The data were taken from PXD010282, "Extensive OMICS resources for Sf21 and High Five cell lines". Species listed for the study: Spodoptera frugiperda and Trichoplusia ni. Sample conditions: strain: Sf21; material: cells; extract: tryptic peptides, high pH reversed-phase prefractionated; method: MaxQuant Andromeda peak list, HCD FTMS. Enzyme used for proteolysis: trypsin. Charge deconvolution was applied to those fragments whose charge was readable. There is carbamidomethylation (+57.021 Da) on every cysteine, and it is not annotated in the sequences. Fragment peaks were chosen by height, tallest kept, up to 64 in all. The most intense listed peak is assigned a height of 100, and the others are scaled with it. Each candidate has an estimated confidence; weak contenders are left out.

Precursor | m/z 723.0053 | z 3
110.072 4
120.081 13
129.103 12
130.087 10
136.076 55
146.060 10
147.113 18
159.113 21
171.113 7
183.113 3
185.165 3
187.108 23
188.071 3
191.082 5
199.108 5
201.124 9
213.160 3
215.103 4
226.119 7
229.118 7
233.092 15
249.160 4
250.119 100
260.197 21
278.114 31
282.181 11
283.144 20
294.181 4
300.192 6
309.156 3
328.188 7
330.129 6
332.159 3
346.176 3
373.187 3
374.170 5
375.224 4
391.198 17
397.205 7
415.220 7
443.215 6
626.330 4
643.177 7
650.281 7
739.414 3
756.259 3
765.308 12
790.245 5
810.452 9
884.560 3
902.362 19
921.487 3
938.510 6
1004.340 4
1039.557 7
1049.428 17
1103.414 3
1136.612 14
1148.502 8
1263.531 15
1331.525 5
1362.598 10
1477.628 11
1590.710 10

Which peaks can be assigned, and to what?
y1: 147.113
y2: 260.197
y3: 375.224
y5: 650.281
y6: 765.308
y7: 902.362
y8: 1049.428
y9: 1148.502
y10: 1263.531
y11: 1362.598
y12: 1477.628
y13: 1590.710
b2: 278.114
b3: 391.198
y1-H2O: 129.103
y1-NH3: 130.087
b3-H2O: 373.187
b3-NH3: 374.170
a2: 250.119
internal SV-CO: 159.113
internal IS-H2O: 183.113
internal VL-CO: 185.165
internal SV: 187.108
internal IS: 201.124
internal VL: 213.160
internal DV: 215.103
internal LD: 229.118
internal ISV-H2O: 282.181
internal ISV: 300.192
internal VLD: 328.188
internal DVD: 330.129
internal SVLD: 415.220
internal LDVD: 443.215
immonium H: 110.072
immonium F: 120.081
immonium Y: 136.076

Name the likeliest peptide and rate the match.
NYISVLDVDVFHDCDDLK (prob. 99%)

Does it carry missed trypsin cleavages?
Count: 0.

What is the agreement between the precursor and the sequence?
The m/z should be 723.0053 in theory, so the error is +0.1 ppm.

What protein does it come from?
SFRICE_040026 (SFRICE_040026, A0A2H1WNK9, Spodoptera frugiperda), residues 754 to 771; the same sequence is also encoded elsewhere (other genes: 1).

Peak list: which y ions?
y1, y2, y3, y5, y6, y7, y8, y9, y10, y11, y12 and y13.